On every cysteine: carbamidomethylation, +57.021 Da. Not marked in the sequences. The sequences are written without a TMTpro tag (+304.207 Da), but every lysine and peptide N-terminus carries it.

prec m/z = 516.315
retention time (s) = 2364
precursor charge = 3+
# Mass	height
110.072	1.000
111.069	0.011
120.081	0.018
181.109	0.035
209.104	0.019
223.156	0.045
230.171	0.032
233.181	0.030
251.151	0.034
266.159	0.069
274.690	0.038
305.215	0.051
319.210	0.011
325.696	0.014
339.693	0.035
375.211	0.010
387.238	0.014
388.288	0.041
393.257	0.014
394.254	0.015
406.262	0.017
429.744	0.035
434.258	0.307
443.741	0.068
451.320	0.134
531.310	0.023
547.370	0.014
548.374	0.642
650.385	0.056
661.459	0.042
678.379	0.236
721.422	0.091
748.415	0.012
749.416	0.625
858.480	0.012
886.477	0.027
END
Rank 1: no reliable match
Precursor neutral mass: 1545.923 Da

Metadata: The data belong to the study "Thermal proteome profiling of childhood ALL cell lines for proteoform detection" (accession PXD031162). Organism(s): Homo sapiens. Sample conditions: material: cells; health: childhood B cell precursor acute lymphoblastic leukemia; extract: soluble protein after heat treatment; fraction: 57. The protease here was trypsin. Instrument: Q Exactive HF; fragmentation: HCD.